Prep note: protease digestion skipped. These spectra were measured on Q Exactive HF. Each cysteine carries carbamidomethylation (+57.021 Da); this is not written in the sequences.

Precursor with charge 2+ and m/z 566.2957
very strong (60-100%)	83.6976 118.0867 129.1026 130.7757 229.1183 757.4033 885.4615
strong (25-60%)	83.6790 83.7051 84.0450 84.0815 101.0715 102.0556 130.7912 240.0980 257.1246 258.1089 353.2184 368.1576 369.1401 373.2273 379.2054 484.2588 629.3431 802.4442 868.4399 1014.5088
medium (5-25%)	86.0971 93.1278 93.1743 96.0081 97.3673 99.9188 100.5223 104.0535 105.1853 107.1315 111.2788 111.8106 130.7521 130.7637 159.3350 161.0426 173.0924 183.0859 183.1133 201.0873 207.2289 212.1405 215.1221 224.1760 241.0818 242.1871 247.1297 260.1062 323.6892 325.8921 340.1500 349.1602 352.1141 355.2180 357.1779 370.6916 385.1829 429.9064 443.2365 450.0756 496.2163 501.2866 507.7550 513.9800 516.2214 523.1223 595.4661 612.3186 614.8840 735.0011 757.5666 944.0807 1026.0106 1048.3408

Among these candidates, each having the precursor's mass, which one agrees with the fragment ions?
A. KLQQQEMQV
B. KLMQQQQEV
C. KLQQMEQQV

Option B. Matched b and y ions per candidate: 4 for A, 12 for B and 5 for C.

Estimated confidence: confident, 99%
Matched peaks: 118.09 -> y1 +V, 247.13 -> y2 +E, 242.19 -> b2 +KL, 373.23 -> b3 +M, 501.29 -> b4 +Q, 629.34 -> b5 +Q, 757.40 -> b6 +Q, 379.21 -> b6(2+), 885.46 -> b7 +Q, 443.24 -> b7(2+), 1014.51 -> b8 +E, 507.76 -> b8(2+), 229.12 -> y2-H2O, 357.18 -> y3-H2O, 224.18 -> b2-H2O, 355.22 -> b3-H2O, 484.26 -> b4-NH3, 612.32 -> b5-NH3, 370.69 -> b6-NH3(2+), 868.44 -> b7-NH3, 385.18 -> internal QQQ, 516.22 -> internal MQQQ, 84.05 -> imm. E-H2O, 84.08 -> imm. K-NH3, 86.10 -> imm. L/I, 101.07 -> imm. Q, 102.06 -> imm. E, 104.05 -> imm. M